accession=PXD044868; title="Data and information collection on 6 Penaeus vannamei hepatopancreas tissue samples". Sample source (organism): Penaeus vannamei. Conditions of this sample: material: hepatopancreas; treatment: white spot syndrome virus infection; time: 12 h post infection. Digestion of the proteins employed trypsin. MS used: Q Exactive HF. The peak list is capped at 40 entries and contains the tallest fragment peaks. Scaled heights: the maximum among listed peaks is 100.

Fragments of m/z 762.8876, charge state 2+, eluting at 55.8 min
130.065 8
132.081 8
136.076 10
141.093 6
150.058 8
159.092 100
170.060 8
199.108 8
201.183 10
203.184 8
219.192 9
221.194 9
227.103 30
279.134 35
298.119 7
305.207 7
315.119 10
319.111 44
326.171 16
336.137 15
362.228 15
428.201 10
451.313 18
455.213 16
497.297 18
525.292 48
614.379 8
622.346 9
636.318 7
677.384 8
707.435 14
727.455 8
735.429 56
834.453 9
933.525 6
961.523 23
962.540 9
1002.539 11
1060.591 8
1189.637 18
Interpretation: [+304.2054]-GYPLPEVEWM
How sure: 99%
Alternatives: nothing close
Error: -2.0 ppm | Intensity explained: 62% | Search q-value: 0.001 | Observed mass: 1523.761 Da | Cleavage: one end was not made by the enzyme | Residues whose order the peaks leave open: P5-E6
Marked peaks:
| m/z | ion |
|---|---|
| 150.058 | y1 +M |
| 336.137 | y2 +W |
| 362.228 | b1 +[+304.2054]-G |
| 525.292 | b2 +Y |
| 622.346 | b3 +P |
| 735.429 | b4 +L |
| 961.523 | b6 +PE |
| 1060.591 | b7 +V |
| 1189.637 | b8 +E |
| 497.297 | a2 |
| 707.435 | a4 |
| 933.525 | a6 |
| 199.108 | int PE-CO |
| 227.103 | int PE |
| 326.171 | int PEV |
| 455.213 | int PEVE |
| 136.076 | immonium Y |
| 159.092 | immonium W |